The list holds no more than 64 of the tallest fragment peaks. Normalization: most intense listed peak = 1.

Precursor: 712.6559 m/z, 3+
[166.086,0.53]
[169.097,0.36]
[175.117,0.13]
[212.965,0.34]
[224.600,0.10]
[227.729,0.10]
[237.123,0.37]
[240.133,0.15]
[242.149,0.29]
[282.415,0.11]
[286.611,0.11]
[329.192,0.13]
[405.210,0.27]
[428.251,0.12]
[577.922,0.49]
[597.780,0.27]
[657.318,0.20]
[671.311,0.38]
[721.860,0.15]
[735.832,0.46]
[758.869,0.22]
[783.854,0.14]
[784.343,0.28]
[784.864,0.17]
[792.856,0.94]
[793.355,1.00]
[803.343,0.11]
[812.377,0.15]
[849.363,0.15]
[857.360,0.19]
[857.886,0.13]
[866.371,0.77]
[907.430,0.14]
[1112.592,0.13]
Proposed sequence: IQYHEHVTEGFENM[Oxidation]PAAF (0.99)
PTMs: oxidation on M14; Error: +1.9 ppm; Intensity explained: 74%; Protein match: Prostaglandin reductase 1 (PTGR1, Q3SZJ4); Protein positions: 296-313; Precursor neutral mass: 2134.946 Da
Fragment ions: 166.086 y1, 169.097 int. PA, 237.123 y2, 240.133 int. PAA, 242.149 b2, 405.210 b3, 577.922 y15^3, 597.780 b10^2, 671.311 b5, 735.832 b12^2, 783.854 b13-H2O^2, 784.343 b13-NH3^2, 792.856 b13^2, 793.355 b13^2 13C, 857.360 b14-H2O^2, 866.371 b14^2, 907.430 b7

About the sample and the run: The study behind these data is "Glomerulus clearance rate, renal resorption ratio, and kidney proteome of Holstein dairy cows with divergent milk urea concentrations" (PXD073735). The sample was taken from Bos taurus. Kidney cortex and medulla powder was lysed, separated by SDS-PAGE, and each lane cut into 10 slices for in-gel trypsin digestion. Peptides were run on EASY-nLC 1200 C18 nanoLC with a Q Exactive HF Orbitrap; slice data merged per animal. Sample conditions: strain: German Holstein; material: kidney cortex and medulla; medium: total mixed ration, 15% crude protein. Peptides were produced with trypsin as the protease. Source instrument: Q Exactive HF.